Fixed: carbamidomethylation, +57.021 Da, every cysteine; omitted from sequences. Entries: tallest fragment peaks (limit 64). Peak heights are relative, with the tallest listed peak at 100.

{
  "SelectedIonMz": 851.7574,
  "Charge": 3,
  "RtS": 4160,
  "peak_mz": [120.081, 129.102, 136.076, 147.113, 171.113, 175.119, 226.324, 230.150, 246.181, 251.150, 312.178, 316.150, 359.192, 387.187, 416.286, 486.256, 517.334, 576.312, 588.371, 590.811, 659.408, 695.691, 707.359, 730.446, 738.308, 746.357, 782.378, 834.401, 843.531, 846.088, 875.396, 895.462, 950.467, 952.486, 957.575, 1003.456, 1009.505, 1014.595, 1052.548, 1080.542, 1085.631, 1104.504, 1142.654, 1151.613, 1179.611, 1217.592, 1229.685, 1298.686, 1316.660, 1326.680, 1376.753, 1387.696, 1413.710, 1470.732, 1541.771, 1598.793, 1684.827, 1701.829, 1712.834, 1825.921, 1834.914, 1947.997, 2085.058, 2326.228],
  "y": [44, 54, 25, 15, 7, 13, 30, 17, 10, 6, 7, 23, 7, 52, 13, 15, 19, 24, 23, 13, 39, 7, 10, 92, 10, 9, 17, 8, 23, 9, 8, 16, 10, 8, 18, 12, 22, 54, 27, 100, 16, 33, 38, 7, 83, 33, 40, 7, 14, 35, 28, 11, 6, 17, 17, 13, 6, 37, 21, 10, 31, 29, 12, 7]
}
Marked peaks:
175.119	y1+ +R
1834.914	y16+
1947.997	y17+ +L
2085.058	y18+ +H
1217.592	y10-NH3+
846.088	precursor-NH3+++
120.081	Imm-F
136.076	Imm-Y
Ranking:
#1 YGFTHLSTGELLRQELTSESER: tentative
Measured neutral mass: 2552.250 Da
Another precursor seems to contribute: TKEQASHLGGAVFSGAGNIAAATGLVK/3 at m/z 852.46, with y1+ 147.113, b2+ 230.150, y2+ 246.181, b3+ 359.192, y4+ 416.286, y5+ 517.334, y6+ 588.371, y7+ 659.408, y8+ 730.446, b7+ 782.378, y9+ 843.531, b8+ 895.462, b9+ 952.486, y10+ 957.575, b10+ 1009.505, y11+ 1014.595, b11+ 1080.542, y12+ 1085.631, y13+ 1142.654, b12+ 1179.611, y14+ 1229.685, b13+ 1326.680, y15+ 1376.753, b14+ 1413.710, b15+ 1470.732, b16+ 1541.771, b17+ 1598.793, b18+ 1712.834, b19+ 1825.921, y25+ 2326.228

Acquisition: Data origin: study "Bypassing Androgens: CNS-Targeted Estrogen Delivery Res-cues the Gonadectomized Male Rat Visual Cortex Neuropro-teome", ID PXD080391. The sample was sourced from Rattus norvegicus. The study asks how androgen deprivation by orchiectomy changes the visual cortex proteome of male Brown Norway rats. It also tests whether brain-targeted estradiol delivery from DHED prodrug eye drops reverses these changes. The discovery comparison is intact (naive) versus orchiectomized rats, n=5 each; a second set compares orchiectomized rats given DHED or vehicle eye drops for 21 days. Recorded for this sample: strain: Brown Norway; material: visual cortex; treatment: orchiectomy. Enzyme: trypsin. Tandem mass spectra were obtained on Orbitrap Exploris 480.